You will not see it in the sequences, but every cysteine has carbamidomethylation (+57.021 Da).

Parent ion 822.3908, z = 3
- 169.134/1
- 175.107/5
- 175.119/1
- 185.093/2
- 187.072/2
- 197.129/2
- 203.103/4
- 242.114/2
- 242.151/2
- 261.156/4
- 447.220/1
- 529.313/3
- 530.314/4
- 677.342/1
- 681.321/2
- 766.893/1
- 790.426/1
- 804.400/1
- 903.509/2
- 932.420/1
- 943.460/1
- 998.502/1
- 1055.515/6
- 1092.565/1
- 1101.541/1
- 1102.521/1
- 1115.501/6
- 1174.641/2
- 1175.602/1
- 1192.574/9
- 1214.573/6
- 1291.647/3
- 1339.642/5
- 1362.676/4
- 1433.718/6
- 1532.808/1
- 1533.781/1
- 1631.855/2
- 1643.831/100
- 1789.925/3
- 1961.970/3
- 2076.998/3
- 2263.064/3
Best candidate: TTGEDGDGTVVAAVHGGFISFADNK - near certain, 99%
Modifications: none; Chemical formula: C106H161N29O39; Theoretical neutral mass: 2464.1506 Da; Error: -0.0 ppm; Explained intensity: 31%; Species: Streptomyces rimosus; Neutral mass: 2464.151 Da; Order not shown by the fragments: G3-E4, G6-D7, G8-T9, G17-I19, S20-F21, A22-D23, N24-K25
Peak labels:
ion	m/z
y2 +NK	261.156
y4 +AD	447.220
y6 +SF	681.321
y9 +GFI	998.502
y10 +G	1055.515
y11 +H	1192.574
y12 +V	1291.647
y13 +A	1362.676
y14 +A	1433.718
y15^2 +V	766.893
y16 +V	1631.855
y18 +GT	1789.925
y20 +GD	1961.970
y21 +D	2076.998
y23 +GE	2263.064
b2 +TT	203.103
b2-H2O	185.093
b3-H2O	242.114
a2	175.107
internal VAA	242.151

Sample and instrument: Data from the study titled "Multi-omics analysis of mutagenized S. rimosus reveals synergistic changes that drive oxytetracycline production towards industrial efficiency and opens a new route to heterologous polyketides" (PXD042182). organism=Streptomyces rimosus subsp. rimosus. Multi-omics comparison of wild-type Streptomyces rimosus with a classical-mutagenesis oxytetracycline hyperproducer, and a derivative in which the oxytetracycline cluster was deleted, grown in mannitol minimal medium. Label-free proteomes were taken during the oxytetracycline production phase (24 h) in biological triplicates. The runs here are MaxQuant peak-list partitions that each contain spectra from all samples. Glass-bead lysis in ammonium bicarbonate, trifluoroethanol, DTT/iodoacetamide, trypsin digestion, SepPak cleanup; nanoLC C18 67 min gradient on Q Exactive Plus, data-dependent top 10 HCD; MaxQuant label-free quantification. Experimental condition: material: cells. Proteins were digested with trypsin. Fragment m/z values are singly charged equivalents where a charge could be assigned, and as recorded otherwise.